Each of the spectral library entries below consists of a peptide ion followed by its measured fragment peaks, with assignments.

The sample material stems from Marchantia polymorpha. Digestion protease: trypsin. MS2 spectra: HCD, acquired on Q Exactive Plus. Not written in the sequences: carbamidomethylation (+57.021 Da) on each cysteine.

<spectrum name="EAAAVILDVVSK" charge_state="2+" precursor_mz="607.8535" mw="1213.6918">
<moz>101.071 102.055 110.071 120.081 129.102 143.081 143.117 147.113 155.081 157.097 159.076 171.112 173.092 175.118 183.076 185.092 185.164 187.071 197.127 201.087 203.102 213.098 213.159 214.119 226.118 231.097 234.144 242.149 244.092 254.113 272.123 297.155 315.165 325.150 326.184 328.185 333.212 342.202 343.161 361.219 396.224 414.232 424.218 427.255 432.280 441.271 442.222 514.282 516.295 540.339 547.307 660.391 685.458 760.415 773.475 843.470 855.575 872.543 873.525 916.531 930.500 943.578 984.613 1014.616</moz>
<h>70 93 105 62 89 74 122 130 132 77 125 73 333 73 149 103 89 71 61 340 226 188 58 69 220 179 199 101 70 427 324 302 79 589 68 116 174 102 273 96 133 65 176 124 185 155 79 189 83 113 235 572 76 61 999 82 79 449 103 59 97 250 130 218</h>
<annotation>"" "a(1)" "" "" "y(1)-H2O" "int. AA" "int. AV-CO" "y(1)" "" "" "" "int. AV" "a(2)" "" "b(2)-H2O" "" "int. VI-CO" "" "" "b(2)" "" "" "int. VI" "int. AAA" "" "" "y(2)" "int. AAV" "" "b(3)-H2O" "b(3)" "" "a(4)" "b(4)-H2O" "" "int. LDV" "y(3)" "int. ILD" "b(4)" "" "" "" "b(5)-H2O" "int. LDVV" "y(4)" "int. VILD" "" "" "" "" "y(5)" "y(6)" "" "" "y(7)" "" "" "y(8)" "" "" "" "y(9)" "" "y(10)"</annotation>
</spectrum>
How sure: very high

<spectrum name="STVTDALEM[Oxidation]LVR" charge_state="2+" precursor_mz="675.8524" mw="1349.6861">
<moz>115.087 116.071 120.081 147.113 161.092 169.133 171.076 175.119 183.112 187.144 189.087 197.128 201.123 215.139 229.118 246.181 256.165 266.149 270.144 274.187 280.130 284.159 298.122 298.139 308.160 330.111 421.255 478.277 501.311 510.751 516.157 526.736 549.312 561.246 606.334 612.383 630.355 632.285 663.350 712.430 721.360 736.386 743.438 776.433 783.470 814.477 824.369 847.470 856.342 865.429 898.500 915.524 962.497 978.512 979.531 980.532 981.540 999.545 1030.552 1049.556 1052.461 1063.542 1121.485 1136.586</moz>
<h>116 86 354 81 81 553 120 433 79 240 187 280 999 171 126 108 130 79 229 217 70 90 88 289 74 110 90 498 115 99 115 251 213 381 665 595 175 87 117 70 330 113 161 116 84 129 225 141 679 173 130 93 183 174 79 115 148 189 104 71 233 304 420 235</h>
<annotation>"" "" "" "" "a(2)" "" "b(2)-H2O" "y(1)" "" "" "b(2)" "" "" "" "" "" "" "" "b(3)-H2O" "y(2)" "" "" "" "" "" "" "" "" "" "" "" "" "" "" "" "" "" "" "y(5)" "y(6)-CH4SO" "" "" "" "y(6)" "y(7)-CH4SO" "" "" "y(7)" "" "" "y(8)-CH4SO" "" "y(8)" "" "" "" "" "y(9)-CH4SO" "" "" "" "y(9)" "" ""</annotation>
</spectrum>
How sure: very high

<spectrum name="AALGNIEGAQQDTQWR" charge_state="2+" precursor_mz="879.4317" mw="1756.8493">
<moz>121.049 121.057 129.102 135.386 135.394 136.075 143.081 171.113 172.072 175.119 186.124 195.075 200.139 211.144 228.133 249.159 256.165 257.160 285.156 285.187 297.118 313.187 348.914 356.192 361.196 370.244 382.208 398.242 410.203 414.193 424.252 427.228 489.256 495.293 512.314 523.285 540.311 590.306 617.324 652.326 655.342 681.344 705.326 723.335 833.381 834.370 870.907 944.412 961.446 1032.484 1065.960 1072.484 1089.504 1123.475 1200.525 1213.645 1218.547 1228.525 1331.627 1332.596 1445.666 1502.691 1503.669 1758.363</moz>
<h>33 61 47 33 57 39 37 30 64 147 42 38 63 58 50 31 70 37 210 41 111 70 33 43 123 87 110 41 348 30 36 147 89 137 45 108 135 185 82 39 34 31 172 39 213 43 48 42 312 143 35 57 831 44 108 44 999 51 242 52 124 153 55 37</h>
<annotation>"" "" "" "" "" "" "b(2)" "int. LG" "int. GN" "y(1)" "" "" "int. NI-CO" "" "int. NI" "" "b(3)" "" "int. LGN" "" "" "b(4)" "" "int. ALGN" "y(2)" "" "" "int. LGNI" "b(5)-NH3" "" "" "b(5)" "y(3)" "" "a(6)" "b(6)-NH3" "b(6)" "y(4)" "" "b(7)-NH3" "" "" "y(5)" "y(12)++" "y(6)" "" "p-NH3++" "y(7)-NH3" "y(7)" "y(8)" "" "y(9)-NH3" "y(9)" "" "y(10)-H2O" "" "y(10)" "" "y(11)" "" "y(12)" "y(13)" "" ""</annotation>
</spectrum>
How sure: very high

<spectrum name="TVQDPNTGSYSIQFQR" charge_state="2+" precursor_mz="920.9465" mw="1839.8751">
<moz>101.071 141.002 145.060 147.112 155.298 171.000 173.128 175.119 201.123 211.052 212.102 216.098 226.082 227.064 244.092 266.515 267.143 274.119 303.178 304.831 313.147 329.181 444.208 450.245 473.876 474.857 489.189 539.205 578.302 681.820 682.203 683.014 690.339 690.829 691.392 699.342 740.345 740.845 757.351 769.611 778.419 803.357 811.880 820.884 894.434 941.476 942.460 1028.498 1085.533 1109.519 1186.579 1300.598 1306.631 1307.626 1378.721 1380.653 1397.368 1397.680 1480.682 1481.627 1495.646 1512.712 1513.682 1640.730</moz>
<h>271 44 43 45 67 50 542 238 320 53 123 52 54 95 626 48 57 43 88 47 66 124 145 192 61 49 40 56 219 67 72 48 268 174 69 660 127 140 49 45 293 95 281 61 74 148 46 130 407 96 267 115 90 94 52 56 71 999 66 57 60 253 119 88</h>
<annotation>"immonium Q" "" "int. GS" "" "" "" "a(2)" "y(1)" "b(2)" "" "int. PN" "int. NT" "" "" "int. QD" "" "" "" "y(2)" "" "" "b(3)" "b(4)" "y(3)" "" "" "" "" "y(4)" "" "" "" "y(12)-H2O++" "y(12)-NH3++" "y(5)" "y(12)++" "" "" "" "" "y(6)" "" "y(14)-H2O++" "y(14)++" "" "y(7)" "" "" "y(9)" "" "y(10)" "" "" "" "" "y(12)-NH3" "" "y(12)" "" "" "" "y(13)" "" ""</annotation>
</spectrum>
How sure: very high

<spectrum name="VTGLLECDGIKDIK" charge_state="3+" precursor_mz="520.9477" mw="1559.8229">
<moz>101.071 102.055 110.071 115.087 120.081 128.107 129.102 130.086 131.081 136.075 143.081 143.118 147.113 155.081 157.133 159.076 171.112 173.128 175.119 183.112 185.128 199.107 199.180 200.139 201.123 215.138 219.149 221.128 227.102 228.134 240.133 242.150 243.131 244.165 247.143 249.122 254.149 256.165 260.196 272.159 299.061 301.058 399.149 470.222 528.247 530.270 545.244 550.301 586.824 595.809 673.428 679.339 680.862 714.328 731.382 785.353 792.405 794.366 815.469 856.401 927.437 931.417 948.477 1077.517</moz>
<h>107 196 265 198 999 246 391 226 168 245 104 190 458 127 419 188 135 470 222 116 509 208 118 222 368 121 582 713 451 132 128 107 103 346 163 123 105 205 455 180 153 186 151 105 148 104 113 145 117 178 108 150 172 182 102 149 174 524 172 227 108 136 163 162</h>
<annotation>"" "immonium E" "" "" "" "" "y(1)-H2O" "y(1)-NH3" "" "" "" "" "y(1)" "" "" "" "" "a(2)" "" "b(2)-H2O" "" "" "" "" "b(2)" "" "" "" "" "" "b(3)-H2O" "" "" "" "" "" "int. TGL-H2O" "" "y(2)" "int. TGL" "" "" "" "" "" "y(9)-H2O++" "" "" "" "y(10)++" "y(6)" "" "y(12)++" "" "y(13)++" "" "" "" "" "" "b(9)-H2O" "" "y(8)" "y(9)"</annotation>
</spectrum>
How sure: very high

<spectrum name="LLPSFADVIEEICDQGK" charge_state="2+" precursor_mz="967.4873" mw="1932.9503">
<moz>110.122 114.826 118.555 120.081 129.101 136.074 147.111 157.096 169.096 175.119 183.054 185.091 185.127 199.179 201.123 204.132 212.103 227.174 254.091 270.107 297.758 311.979 314.148 332.157 332.194 342.380 403.197 451.978 512.214 518.222 529.011 545.949 566.283 567.281 589.285 603.716 607.247 617.284 672.526 684.062 712.097 720.332 730.371 845.865 849.360 854.391 867.391 925.433 929.805 978.406 1039.570 1066.918 1084.066 1091.494 1190.558 1192.686 1305.571 1376.615 1523.665 1707.760 1896.649 1898.678 1900.260</moz>
<h>114 105 125 615 171 137 271 142 151 143 206 168 137 290 178 144 122 234 154 139 112 111 148 275 179 114 135 122 137 447 127 122 130 279 127 142 328 163 126 154 122 197 129 134 235 999 152 140 142 467 160 171 153 684 254 155 259 339 198 356 216 167 170</h>
<annotation>"" "" "" "immonium F" "y(1)-H2O" "" "y(1)" "int. PS-CO" "" "" "" "int. PS" "" "a(2)" "" "y(2)" "" "b(2)" "" "" "" "" "int. PSF-H2O" "int. PSF" "y(3)" "" "int. PSFA" "" "" "int. PSFAD" "" "" "" "" "" "" "y(5)" "int. PSFADV" "" "" "" "y(6)" "" "y(15)-NH3++" "y(7)" "y(15)++" "" "" "" "y(8)" "" "" "" "y(9)" "y(10)" "" "y(11)" "y(12)" "y(13)" "y(15)" "" "" ""</annotation>
</spectrum>
How sure: very high